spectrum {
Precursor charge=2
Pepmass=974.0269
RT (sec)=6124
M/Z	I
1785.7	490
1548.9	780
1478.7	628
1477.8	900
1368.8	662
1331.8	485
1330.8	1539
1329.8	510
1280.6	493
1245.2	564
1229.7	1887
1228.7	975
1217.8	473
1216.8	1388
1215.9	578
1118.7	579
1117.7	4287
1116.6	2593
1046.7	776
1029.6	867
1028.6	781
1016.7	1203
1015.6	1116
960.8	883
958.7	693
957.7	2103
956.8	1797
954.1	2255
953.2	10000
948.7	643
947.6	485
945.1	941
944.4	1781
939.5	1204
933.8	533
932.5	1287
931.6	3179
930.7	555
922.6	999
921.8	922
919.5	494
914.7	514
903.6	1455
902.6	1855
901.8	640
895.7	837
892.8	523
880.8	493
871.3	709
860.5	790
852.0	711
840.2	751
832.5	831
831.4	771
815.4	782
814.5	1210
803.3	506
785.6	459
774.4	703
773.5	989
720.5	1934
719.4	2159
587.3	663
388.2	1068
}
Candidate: (+43.01)-VEKAFNVTLENNTALLK
Match confidence: 25%
Competing matches: VEK(+43.01)AFNVTLENNTALLK (confidence 10%)
Measured neutral mass: 1946.039 Da
Peaks accounted for (top candidate):
m/z 773.5: y7
m/z 902.6: y8
m/z 1015.6: y9
m/z 1116.6: y10
m/z 1329.8: y12
m/z 831.4: b7
m/z 932.5: b8
m/z 814.5: b7-NH3
m/z 914.7: b8-H2O
m/z 1028.6: b9-NH3
m/z 815.4: b7-NH3 iso1

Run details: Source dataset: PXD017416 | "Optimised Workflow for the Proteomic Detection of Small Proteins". Organism: Bacillus subtilis subsp. subtilis str. 168. Experimental condition: strain: 168 trp+; material: cells; extract: Lys-C digest; method: LTQ Orbitrap Elite, CID. Fragmentation used: CID. Expect fragment mass errors of up to 0.5 m/z.